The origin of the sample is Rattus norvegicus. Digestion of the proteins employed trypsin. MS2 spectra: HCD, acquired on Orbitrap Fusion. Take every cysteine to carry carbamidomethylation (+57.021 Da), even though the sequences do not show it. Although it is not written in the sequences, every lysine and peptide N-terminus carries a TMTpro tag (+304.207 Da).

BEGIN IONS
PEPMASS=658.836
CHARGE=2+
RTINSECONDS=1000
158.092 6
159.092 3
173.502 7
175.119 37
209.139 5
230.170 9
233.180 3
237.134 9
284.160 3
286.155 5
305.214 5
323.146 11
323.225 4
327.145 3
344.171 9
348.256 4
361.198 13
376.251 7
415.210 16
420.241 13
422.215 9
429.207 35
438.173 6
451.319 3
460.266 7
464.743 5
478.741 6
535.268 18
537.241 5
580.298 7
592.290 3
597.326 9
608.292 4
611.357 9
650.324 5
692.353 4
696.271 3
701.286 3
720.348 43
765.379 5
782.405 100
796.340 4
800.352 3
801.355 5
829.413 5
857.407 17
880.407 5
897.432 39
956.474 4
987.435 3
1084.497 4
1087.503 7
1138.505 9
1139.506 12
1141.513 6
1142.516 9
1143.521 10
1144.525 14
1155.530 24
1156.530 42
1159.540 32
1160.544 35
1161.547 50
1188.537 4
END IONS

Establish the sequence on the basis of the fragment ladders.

A neutral mass of 1315.657 Da follows from the precursor at m/z 658.836 with charge 2+.

Take water plus a proton (19.018) as the start and read the y series from the C-terminus:
y1 175.119: +156.101 = R
y2 361.198: +186.079 = W
y3 460.266: +99.068 = V
y4 597.326: +137.060 = H
y6 782.405: +185.079 = a gap that fits A + N, or G + Q (order open)
y7 897.432: +115.027 = D
Subtract the last y ion from the whole peptide (MH+): 419.23 = D with the terminal +304.21

b series from the N-terminal end, starting value H+ (1.007):
b1 420.241: +419.234 = D with the terminal +304.21
b2 535.268: +115.027 = D
b3 592.290: +57.022 = G
b4 720.348: +128.058 = Q
b5 857.407: +137.059 = H
b6 956.474: +99.067 = V
Beyond the last b ion, up to the whole peptide (MH+, less water): 342.18 = a gap that fits R + W (order open)

The assignment is DDGQHVWR, and calculation gives its mass as 1315.659 Da.

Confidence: confident, 99%
Fragment matches: y1 at 175.119 | y2 at 361.198 | y3 at 460.266 | y4 at 597.326 | y6 at 782.405 | y7 at 897.432 | b1 at 420.241 | b2 at 535.268 | b3 at 592.290 | b4 at 720.348 | b5 at 857.407 | b5²⁺ at 429.207 | b6 at 956.474 | b6²⁺ at 478.741 | y1-NH3 at 158.092 | y2-NH3 at 344.171 | y4-NH3 at 580.298 | y6-NH3 at 765.379 | y7-NH3 at 880.407 | a4 at 692.353 | a5 at 829.413 | precursor-NH3²⁺ at 650.324 | internal HV-CO at 209.139 | internal HV at 237.134 | internal VW at 286.155 | internal GQH at 323.146 | internal GQHV at 422.215 | internal DGQH at 438.173 | imm. W at 159.092 | whole tag at 305.214